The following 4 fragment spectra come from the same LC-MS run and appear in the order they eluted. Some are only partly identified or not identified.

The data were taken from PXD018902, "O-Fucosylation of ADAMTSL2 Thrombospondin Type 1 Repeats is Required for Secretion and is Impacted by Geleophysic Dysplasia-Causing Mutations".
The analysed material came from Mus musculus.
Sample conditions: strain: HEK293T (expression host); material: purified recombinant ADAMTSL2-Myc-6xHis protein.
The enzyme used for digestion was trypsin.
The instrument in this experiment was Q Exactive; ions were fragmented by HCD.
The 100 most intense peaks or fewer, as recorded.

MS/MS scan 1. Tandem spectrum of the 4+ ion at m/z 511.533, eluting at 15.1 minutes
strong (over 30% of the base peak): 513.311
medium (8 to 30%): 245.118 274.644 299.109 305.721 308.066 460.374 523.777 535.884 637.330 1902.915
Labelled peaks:
- b5^2+, 305.721
- y4, 513.311
- b8^2+, 523.777
- y11^2+, 637.330
Match: KRLVLC(+57.02)M(+15.99)ELAN(+0.98)GKPQIR
Certainty: 0.50

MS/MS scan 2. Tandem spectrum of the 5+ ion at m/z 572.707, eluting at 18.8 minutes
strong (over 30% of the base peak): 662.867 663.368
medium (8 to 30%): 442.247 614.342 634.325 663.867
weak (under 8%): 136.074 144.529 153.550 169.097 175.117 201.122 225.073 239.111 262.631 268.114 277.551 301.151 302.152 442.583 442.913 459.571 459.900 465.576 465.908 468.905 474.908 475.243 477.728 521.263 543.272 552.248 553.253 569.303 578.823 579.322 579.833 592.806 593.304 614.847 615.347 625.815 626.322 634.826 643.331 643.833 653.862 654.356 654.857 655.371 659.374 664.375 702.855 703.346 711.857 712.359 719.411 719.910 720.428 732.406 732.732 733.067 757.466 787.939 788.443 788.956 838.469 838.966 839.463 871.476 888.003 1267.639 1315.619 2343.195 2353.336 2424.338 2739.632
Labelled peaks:
- Y immonium, 136.074
- b2-17, 169.097
- y1, 175.117
- internal SL, 201.122
- b5-17^2+, 268.114
- b3, 301.151
- y12^3+, 442.247
- y12^3+ M+1, 442.583
- b13^3+, 474.908
- b13^3+ M+1, 475.243
- b9-18^2+, 477.728
- b10^2+, 543.272
- b5, 552.248
- b5 M+1, 553.253
- parent-17^5+, 569.303
- y10^2+, 578.823
- y10^2+ M+1, 579.322
- b11^2+, 592.806
- b11^2+ M+1, 593.304
- y11^2+, 614.342
- y11^2+ M+1, 614.847
- y11^2+ M+2, 615.347
- b12-18^2+, 634.325
- b12-18^2+ M+1, 634.826
- b12^2+, 643.331
- b12^2+ M+1, 643.833
- y12-18^2+, 653.862
- y12-17^2+, 654.356
- y12-17^2+ M+1, 654.857
- y12^2+, 662.867
- y12^2+ M+1, 663.368
- y12^2+ M+2, 663.867
- y12^2+ M+3, 664.375
- b13-18^2+, 702.855
- b13-17^2+, 703.346
- b13^2+, 711.857
- b13^2+ M+1, 712.359
- y13^2+, 719.411
- y13^2+ M+1, 719.910
- y20^3+, 732.406
- y6, 757.466
- y14^2+, 787.939
- y14^2+ M+1, 788.443
- y15^2+, 838.469
- y15^2+ M+1, 838.966
- y15^2+ M+2, 839.463
- y16^2+, 888.003
- b12-18, 1267.639
Match: KGN(+0.98)NHLGYSLVTHIPAGARDIQIVER
Certainty: 0.75
Could also be: KGNN(+0.98)HLGYSLVTHIPAGARDIQIVER (0.10)

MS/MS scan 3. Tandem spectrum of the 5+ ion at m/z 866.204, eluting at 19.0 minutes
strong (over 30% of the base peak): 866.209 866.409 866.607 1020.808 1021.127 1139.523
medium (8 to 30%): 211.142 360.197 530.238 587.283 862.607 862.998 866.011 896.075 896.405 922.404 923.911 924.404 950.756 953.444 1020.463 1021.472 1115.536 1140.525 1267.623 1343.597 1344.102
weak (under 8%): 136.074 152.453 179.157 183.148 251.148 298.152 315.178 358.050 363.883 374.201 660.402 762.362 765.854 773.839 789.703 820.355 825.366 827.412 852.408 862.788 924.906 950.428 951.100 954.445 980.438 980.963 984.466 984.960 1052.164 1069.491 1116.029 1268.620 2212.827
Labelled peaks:
- Y immonium, 136.074
- internal PL-28, 183.148
- internal PL, 211.142
- internal HI, 251.148
- internal WK, 315.178
- y3, 360.197
- y9^2+, 530.238
- y7, 762.362
- b19^3+, 789.703
- y21^3+, 825.366
- b20^3+, 827.412
- parent-17^5+, 862.607
- parent^5+, 866.011
- parent^5+ M+1, 866.209
- parent^5+ M+2, 866.409
- parent^5+ M+3, 866.607
- y23^3+, 896.075
- y23^3+ M+1, 896.405
- y8, 922.404
- y16^2+, 923.911
- y16^2+ M+1, 924.404
- y16^2+ M+2, 924.906
- y24^3+, 950.428
- y24^3+ M+1, 950.756
- b8, 953.444
- b8 M+1, 954.445
- y17^2+, 980.438
- b16^2+, 984.466
- b16^2+ M+1, 984.960
- y26^3+, 1020.463
- b26^3+, 1052.164
- b18^2+, 1115.536
- b18^2+ M+1, 1116.029
- b9, 1139.523
- b9 M+1, 1140.525
- b10, 1267.623
- b10 M+1, 1268.620
- y23^2+, 1343.597
- y23^2+ M+1, 1344.102
Match: VYDGRAYQWKPLYPDDYVHISSKPC(+57.02)DLHC(+57.02)STVDGQR as its M+1 isotope
Certainty: 0.90

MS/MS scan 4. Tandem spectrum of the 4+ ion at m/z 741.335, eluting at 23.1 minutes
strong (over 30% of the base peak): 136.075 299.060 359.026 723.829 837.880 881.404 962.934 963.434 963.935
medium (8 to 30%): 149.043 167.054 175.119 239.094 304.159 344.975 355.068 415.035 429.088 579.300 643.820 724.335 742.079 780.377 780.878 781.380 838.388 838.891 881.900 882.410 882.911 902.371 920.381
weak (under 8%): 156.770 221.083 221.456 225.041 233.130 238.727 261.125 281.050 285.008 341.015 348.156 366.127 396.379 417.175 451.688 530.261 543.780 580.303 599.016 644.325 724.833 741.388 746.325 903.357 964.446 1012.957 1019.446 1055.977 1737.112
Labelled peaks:
- Y immonium, 136.075
- y1, 175.119
- a2, 233.130
- b2, 261.125
- y2, 304.159
- b3, 348.156
- internal YSD, 366.127
- internal PGFD, 417.175
- y4, 530.261
- y9^2+, 543.780
- y10^2+, 579.300
- y11^2+, 643.820
- y11^2+ M+1, 644.325
- y12^2+, 723.829
- y12^2+ M+1, 724.335
- y12^2+ M+2, 724.833
- b7-18, 746.325
- y13^2+, 780.377
- y13^2+ M+1, 780.878
- y13^2+ M+2, 781.380
- y14^2+, 837.880
- y14^2+ M+1, 838.388
- y14^2+ M+2, 838.891
- y15^2+, 881.404
- y15^2+ M+1, 881.900
- b9-18, 920.381
- y16^2+, 962.934
- y16^2+ M+1, 963.434
- y16^2+ M+2, 963.935
- b10-18, 1019.446
- y18^2+, 1055.977
Match: M(+15.99)LSPGFDSSVYSDLC(+57.02)EATEAVRPEER as its M+1 isotope
Certainty: 0.99